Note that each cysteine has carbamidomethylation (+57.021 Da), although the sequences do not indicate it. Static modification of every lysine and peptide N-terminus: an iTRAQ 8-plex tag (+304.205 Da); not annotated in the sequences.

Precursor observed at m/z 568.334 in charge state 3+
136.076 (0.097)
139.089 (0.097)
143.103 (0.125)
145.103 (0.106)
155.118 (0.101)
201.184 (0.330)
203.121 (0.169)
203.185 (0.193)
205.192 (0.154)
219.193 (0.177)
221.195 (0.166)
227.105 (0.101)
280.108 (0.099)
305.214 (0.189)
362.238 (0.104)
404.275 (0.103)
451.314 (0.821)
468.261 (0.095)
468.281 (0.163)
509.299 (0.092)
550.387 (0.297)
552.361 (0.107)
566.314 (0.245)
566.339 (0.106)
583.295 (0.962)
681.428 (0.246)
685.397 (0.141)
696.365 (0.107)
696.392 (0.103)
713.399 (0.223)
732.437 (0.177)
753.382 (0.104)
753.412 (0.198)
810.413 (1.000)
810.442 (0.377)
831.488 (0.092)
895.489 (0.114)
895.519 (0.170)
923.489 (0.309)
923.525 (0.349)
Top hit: YDLGGLVMVK, 0.99
Molecular formula: C64[13C]14H131N17[15N]2O20S
Matched intensity: 45%
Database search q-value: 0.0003
Protein: Nicotinate-nucleotide pyrophosphorylase [carboxylating] (QPRT, A0ABI8AAB2)
Protein positions: 167-176
Measured neutral mass: 1701.980 Da
Stretches of unproven order: none
Explained peaks: 136.076 (Y immonium) | 305.214 (cleaved tag) | 451.314 (y1) | 468.281 (b1) | 550.387 (y2) | 583.295 (b2) | 681.428 (y3) | 696.392 (b3) | 753.412 (b4) | 810.442 (b5) | 895.519 (a6) | 923.525 (b6)

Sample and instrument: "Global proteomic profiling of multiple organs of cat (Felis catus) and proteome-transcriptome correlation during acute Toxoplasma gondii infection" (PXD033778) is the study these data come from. Biological source: Felis catus. Recorded for this sample: time: 7 days post-infection. Cleaved with trypsin. The mass spectrometer used for acquisition was TripleTOF 5600.